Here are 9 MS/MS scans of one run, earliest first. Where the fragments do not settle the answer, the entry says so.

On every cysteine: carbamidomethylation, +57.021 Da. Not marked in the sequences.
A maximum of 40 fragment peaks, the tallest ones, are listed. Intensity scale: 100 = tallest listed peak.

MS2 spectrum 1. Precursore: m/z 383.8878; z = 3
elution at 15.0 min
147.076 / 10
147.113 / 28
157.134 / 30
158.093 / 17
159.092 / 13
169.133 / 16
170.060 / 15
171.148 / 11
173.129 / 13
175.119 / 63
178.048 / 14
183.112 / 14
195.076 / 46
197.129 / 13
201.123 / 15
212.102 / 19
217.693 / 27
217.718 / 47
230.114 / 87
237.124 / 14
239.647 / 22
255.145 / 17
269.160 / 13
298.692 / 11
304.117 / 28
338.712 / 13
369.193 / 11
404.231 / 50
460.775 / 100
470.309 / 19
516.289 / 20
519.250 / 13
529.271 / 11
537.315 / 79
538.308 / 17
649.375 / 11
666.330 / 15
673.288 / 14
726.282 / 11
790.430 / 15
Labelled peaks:
y1: 175.119
y5: 537.315
y5^2+: 269.160
y9^2+: 460.775
b2: 230.114
b8^2+: 404.231
y1-NH3: 158.093
y2-NH3: 255.145
y10-NH3^2+: 516.289
b2-H2O: 212.102
Plausible peptides: {"TQLGGRPPAPR": 0.90}
Precursor mass error: +0.1 ppm

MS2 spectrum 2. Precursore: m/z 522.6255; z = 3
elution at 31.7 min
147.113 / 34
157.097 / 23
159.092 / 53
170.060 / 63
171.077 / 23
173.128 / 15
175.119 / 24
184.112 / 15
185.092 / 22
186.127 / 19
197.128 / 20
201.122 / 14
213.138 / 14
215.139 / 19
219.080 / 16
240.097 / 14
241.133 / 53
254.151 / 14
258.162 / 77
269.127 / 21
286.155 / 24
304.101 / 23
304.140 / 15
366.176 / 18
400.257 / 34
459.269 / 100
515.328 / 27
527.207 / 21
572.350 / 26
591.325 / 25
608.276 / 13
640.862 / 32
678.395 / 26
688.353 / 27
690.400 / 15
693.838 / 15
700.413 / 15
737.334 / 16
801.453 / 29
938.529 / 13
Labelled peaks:
y1: 147.113
y4: 400.257
y7: 801.453
y8: 938.529
y11^2+: 591.325
y12^2+: 640.862
y13^2+: 690.400
b2: 286.155
a2: 258.162
PGV internal: 254.151
immonium W: 159.092
Plausible peptides: {"WVVTAAHCIKPGVK": 0.99}
Precursor mass error: -0.1 ppm

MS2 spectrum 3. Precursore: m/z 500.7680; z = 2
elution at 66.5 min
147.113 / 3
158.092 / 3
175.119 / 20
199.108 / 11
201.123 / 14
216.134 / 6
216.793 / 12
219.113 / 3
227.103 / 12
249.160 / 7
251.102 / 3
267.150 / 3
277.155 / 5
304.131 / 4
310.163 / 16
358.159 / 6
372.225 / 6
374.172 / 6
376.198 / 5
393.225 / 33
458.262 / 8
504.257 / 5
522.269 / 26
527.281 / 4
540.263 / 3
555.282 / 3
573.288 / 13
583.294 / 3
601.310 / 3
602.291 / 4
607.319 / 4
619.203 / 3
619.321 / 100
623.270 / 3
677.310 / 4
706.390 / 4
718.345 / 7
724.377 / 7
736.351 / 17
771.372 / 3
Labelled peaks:
y1: 175.119
y4: 540.263
y6: 724.377
b2: 277.155
y1-NH3: 158.092
a2: 249.160
Plausible peptides: {"LYALFMSR": 0.90}
Precursor mass error: +0.3 ppm
Probably mixed in: SKIEDYFPEFAR (3+), giving b2 216.134, y3 393.225, b4 458.262, y4 522.269, b5 573.288, y5 619.321, b6 736.351

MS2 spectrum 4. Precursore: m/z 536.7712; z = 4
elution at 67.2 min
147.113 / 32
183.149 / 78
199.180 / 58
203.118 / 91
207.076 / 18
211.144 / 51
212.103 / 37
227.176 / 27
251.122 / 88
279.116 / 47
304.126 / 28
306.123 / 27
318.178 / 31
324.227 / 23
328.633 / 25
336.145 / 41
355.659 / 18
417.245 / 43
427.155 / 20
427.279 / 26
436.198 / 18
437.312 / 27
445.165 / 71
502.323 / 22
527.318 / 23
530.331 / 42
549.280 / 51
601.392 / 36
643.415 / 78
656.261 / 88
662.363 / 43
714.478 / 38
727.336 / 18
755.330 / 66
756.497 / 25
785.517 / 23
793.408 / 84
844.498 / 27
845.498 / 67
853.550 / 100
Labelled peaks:
b2: 211.144
a2: 183.149
Plausible peptides: {"IPEAVDFGTTSSLHFVHMR": 0.45, "ISEAEAVHPVKTWM[Oxidation]DMKR": 0.05, "anything else": 0.50}
Probably mixed in: FMMILCTR (2+), giving b2 279.116, y3 436.198, y4 549.280, y5 662.363, y6 793.408

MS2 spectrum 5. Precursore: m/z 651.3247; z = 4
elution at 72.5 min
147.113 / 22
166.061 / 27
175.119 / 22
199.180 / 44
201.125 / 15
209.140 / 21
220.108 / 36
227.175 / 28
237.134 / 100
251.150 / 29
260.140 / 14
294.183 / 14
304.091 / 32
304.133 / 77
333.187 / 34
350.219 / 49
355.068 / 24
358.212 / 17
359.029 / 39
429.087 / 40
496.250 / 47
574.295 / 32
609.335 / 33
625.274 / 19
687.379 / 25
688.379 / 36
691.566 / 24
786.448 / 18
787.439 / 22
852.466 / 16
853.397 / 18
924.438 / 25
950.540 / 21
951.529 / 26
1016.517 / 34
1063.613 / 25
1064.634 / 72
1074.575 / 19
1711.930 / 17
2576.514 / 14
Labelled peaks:
y1: 175.119
y3: 333.187
y4: 496.250
y5: 609.335
y8: 1016.517
b5: 625.274
b5-H2O^2+: 304.133
Plausible peptides: {"DMHQILDAYENKKPFYLYTGR": 0.90}
Precursor mass error: +0.4 ppm

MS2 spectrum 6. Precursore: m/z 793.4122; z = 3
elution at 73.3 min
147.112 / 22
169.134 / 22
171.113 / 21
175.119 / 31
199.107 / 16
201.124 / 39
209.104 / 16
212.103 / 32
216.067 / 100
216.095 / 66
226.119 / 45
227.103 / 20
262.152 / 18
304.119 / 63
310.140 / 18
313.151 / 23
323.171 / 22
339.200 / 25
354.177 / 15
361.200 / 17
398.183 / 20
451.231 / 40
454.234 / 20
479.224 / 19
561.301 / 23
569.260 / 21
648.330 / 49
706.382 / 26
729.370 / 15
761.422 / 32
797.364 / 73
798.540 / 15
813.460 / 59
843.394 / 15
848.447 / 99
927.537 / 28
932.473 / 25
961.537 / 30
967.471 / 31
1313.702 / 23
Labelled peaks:
y1: 175.119
y5: 561.301
y6: 648.330
y7: 761.422
y8: 848.447
y9: 961.537
y13^2+: 706.382
b2: 171.113
b9: 967.471
DPP internal: 310.140
PPQ internal: 323.171
PQL internal: 339.200
PQQ internal: 354.177
PPQQ internal: 451.231
PQLD internal: 454.234
PQLDD internal: 569.260
Plausible peptides: {"VAPQLDDLDPPQQISISSVEAR": 0.90}
Precursor mass error: +0.9 ppm

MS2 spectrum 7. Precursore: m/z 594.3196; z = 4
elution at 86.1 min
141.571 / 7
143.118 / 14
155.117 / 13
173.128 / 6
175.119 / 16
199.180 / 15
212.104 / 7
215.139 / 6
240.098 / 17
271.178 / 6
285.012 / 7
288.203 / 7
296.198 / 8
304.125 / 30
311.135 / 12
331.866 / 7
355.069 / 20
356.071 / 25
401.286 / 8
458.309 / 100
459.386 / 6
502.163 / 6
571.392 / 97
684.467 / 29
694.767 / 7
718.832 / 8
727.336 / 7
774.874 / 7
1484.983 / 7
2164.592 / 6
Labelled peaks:
y1: 175.119
y2: 288.203
y3: 401.286
y4: 458.309
y5: 571.392
y2-NH3: 271.178
Plausible peptides: {"[Acetyl]-EQAQQTHHEVLM[Oxidation]SLILGLLR": 0.90}
Precursor mass error: +0.8 ppm

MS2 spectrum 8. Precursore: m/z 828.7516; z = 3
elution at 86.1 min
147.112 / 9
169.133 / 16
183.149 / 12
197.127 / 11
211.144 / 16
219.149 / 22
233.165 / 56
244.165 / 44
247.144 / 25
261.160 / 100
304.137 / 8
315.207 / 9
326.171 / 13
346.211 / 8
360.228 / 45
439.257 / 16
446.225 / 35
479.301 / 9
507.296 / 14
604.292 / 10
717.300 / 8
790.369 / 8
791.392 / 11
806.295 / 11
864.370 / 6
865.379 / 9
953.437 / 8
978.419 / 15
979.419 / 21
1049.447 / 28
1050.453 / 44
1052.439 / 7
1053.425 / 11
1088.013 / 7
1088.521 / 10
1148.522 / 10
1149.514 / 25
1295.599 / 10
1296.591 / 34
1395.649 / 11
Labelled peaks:
y1: 147.112
y4: 446.225
y6: 604.292
y7: 790.369
y8: 953.437
y19^2+: 1088.013
b2: 211.144
b4: 439.257
a2: 183.149
y19^2+ M+1: 1088.521
Plausible peptides: {"LPVELQELSGLSHQYWSAPSDK": 0.90}
Precursor mass error: -0.1 ppm
Probably mixed in: FLVFVANFDENDPK (2+), giving y2 244.165, b2 261.160, b3 360.228, b4 507.296, y6 717.300, y7 864.370, y8 978.419, y9 1049.447, y10 1148.522

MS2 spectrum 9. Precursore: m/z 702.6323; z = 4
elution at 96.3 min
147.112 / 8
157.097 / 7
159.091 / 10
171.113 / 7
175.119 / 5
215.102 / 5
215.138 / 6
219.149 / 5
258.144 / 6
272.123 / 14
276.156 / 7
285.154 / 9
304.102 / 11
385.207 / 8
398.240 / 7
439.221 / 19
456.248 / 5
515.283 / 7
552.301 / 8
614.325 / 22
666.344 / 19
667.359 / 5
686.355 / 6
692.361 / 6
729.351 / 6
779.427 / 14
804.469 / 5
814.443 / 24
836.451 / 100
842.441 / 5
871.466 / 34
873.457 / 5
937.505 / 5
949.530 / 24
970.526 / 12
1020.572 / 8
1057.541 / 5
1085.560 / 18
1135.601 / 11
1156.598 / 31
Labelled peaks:
y1: 175.119
y5: 614.325
y6: 729.351
y7: 842.441
y9: 1057.541
b7: 686.355
Plausible peptides: {"AAMEALVVEVTKQPGIISQLDPVNER": 0.60, "anything else": 0.40}
Probably mixed in: KGTDLWLGVDALGLNIYEK (3+), giving y1 147.112, y2 276.156, y3 439.221, b5 515.283, y4 552.301, y5 666.344, y6 779.427, b7 814.443, y7 836.451, b8 871.466, y8 949.530, y9 1020.572, b10 1085.560, y10 1135.601, b11 1156.598

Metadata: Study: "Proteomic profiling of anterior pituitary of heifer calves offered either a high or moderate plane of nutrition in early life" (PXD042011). Sample: Bos taurus. The sample: material: anterior pituitary; treatment: high plane of nutrition; time: 21 weeks of age. Digestion protease: trypsin. Instrument = Q Exactive HF; fragmentation = HCD.